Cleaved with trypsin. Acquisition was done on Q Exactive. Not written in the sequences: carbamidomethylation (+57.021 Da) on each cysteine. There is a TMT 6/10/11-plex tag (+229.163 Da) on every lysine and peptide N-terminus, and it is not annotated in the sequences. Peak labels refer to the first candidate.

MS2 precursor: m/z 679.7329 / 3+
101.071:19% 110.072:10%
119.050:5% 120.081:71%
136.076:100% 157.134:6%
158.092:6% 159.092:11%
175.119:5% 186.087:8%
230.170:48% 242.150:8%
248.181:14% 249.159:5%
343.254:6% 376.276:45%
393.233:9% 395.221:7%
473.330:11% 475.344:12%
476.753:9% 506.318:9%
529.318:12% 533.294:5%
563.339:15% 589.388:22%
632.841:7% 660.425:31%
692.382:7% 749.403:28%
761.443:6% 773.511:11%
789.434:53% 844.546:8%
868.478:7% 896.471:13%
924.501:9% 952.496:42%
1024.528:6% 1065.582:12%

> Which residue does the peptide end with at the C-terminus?
Lysine, i.e. K.

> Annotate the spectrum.
376.276	y1
475.344	y2
589.388	y3
660.425	y4
773.511	y5
844.546	y6
393.233	b1
506.318	b2
563.339	b3
789.434	b5
952.496	b6
1065.582	b7
761.443	a5
924.501	a6
158.092	internal AN-CO
186.087	internal AN
242.150	internal LQ
101.071	imm. Q
136.076	imm. Y
230.170	whole tag

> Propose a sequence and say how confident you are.
YLGPEYLQAIANVK - 99%

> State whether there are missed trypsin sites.
No, none.

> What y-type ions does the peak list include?
y1, y2, y3, y4, y5 and y6.

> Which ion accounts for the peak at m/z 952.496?
mz=952.496; ion=b6; description=the first 6 residues (YLGPEY), charge 1+